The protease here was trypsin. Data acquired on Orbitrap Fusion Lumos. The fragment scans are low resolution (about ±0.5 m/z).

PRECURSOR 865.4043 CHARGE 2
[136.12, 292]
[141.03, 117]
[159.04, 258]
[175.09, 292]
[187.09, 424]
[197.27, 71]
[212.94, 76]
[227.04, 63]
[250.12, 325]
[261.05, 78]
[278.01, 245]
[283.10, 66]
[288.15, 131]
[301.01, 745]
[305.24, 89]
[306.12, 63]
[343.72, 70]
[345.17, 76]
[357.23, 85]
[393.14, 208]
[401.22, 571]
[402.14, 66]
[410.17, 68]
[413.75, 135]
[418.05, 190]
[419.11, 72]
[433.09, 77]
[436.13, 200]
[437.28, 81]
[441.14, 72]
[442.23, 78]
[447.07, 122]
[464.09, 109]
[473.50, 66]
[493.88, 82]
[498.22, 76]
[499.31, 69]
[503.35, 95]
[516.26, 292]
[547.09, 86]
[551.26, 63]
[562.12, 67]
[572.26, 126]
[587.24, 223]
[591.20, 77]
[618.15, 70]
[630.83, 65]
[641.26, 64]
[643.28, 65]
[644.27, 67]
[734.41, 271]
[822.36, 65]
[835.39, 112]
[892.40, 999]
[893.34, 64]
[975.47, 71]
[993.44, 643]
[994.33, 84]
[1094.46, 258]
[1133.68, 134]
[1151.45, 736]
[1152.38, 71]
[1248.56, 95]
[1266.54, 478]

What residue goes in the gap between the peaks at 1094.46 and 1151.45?
Peak-to-peak difference 56.99; matches glycine (G), residue mass 57.02.

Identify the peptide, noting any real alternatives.
GENYDGTTGTFADLLR
Certainty: almost certain, 99%

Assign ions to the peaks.
175.09: y1
288.15: y2
401.22: y3
516.26: y4
587.24: y5
734.41: y6
835.39: y7
892.40: y8
993.44: y9
1094.46: y10
1151.45: y11
1266.54: y12
187.09: b2
301.01: b3
464.09: b4
498.22: y4-H2O
975.47: y9-H2O
1248.56: y12-H2O
283.10: b3-H2O
447.07: b4-NH3
562.12: b5-NH3
618.15: b6-H2O
159.04: a2
436.13: a4
551.26: a5
136.12: imm(Y)
402.14: y3 M+1
893.34: y8 M+1
994.33: y9 M+1
1152.38: y11 M+1